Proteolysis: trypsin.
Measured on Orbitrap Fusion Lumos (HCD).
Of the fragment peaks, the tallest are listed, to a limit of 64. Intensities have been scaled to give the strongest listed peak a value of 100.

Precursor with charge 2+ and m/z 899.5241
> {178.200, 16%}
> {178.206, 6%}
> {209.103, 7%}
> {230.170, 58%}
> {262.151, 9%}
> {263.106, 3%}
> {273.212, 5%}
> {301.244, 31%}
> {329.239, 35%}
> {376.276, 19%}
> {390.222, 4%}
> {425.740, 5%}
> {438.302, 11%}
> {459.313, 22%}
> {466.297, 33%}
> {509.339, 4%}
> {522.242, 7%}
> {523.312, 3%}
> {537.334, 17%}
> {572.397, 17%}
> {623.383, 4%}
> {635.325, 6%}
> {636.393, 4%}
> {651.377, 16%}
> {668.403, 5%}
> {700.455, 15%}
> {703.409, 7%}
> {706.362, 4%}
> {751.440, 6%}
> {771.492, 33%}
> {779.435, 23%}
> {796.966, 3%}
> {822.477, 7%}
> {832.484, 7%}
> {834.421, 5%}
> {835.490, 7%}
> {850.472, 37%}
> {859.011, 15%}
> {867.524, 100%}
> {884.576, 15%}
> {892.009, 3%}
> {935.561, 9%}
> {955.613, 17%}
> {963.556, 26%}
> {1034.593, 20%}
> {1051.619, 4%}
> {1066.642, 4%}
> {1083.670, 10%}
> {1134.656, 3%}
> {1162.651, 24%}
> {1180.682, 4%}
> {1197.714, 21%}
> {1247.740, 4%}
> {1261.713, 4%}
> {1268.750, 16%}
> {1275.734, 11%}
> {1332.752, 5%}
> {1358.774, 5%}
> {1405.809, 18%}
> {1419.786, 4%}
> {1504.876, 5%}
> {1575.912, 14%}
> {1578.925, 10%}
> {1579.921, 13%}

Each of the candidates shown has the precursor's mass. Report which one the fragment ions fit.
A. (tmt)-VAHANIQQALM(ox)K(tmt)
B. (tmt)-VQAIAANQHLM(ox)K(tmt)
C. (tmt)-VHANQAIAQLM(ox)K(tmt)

Candidate C.

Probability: 0.99
Peak identities:
* 230.170 = tag ion
* 301.244 = a1
* 329.239 = b1
* 376.276 = y1
* 425.740 = b6++
* 438.302 = a2
* 459.313 = y2-CH4SO
* 466.297 = b2
* 509.339 = a3
* 523.312 = y2
* 537.334 = b3
* 572.397 = y3-CH4SO
* 623.383 = a4
* 636.393 = y3
* 651.377 = b4
* 700.455 = y4-CH4SO
* 751.440 = a5
* 771.492 = y5-CH4SO
* 779.435 = b5
* 822.477 = a6
* 835.490 = y5
* 850.472 = b6
* 867.524 = prec-CH4SO++
* 884.576 = y6-CH4SO
* 935.561 = a7
* 955.613 = y7-CH4SO
* 963.556 = b7
* 1034.593 = b8
* 1083.670 = y8-CH4SO
* 1134.656 = a9
* 1162.651 = b9
* 1197.714 = y9-CH4SO
* 1247.740 = a10
* 1261.713 = y9
* 1268.750 = y10-CH4SO
* 1275.734 = b10
* 1332.752 = y10
* 1358.774 = b11-CH4SO
* 1405.809 = y11-CH4SO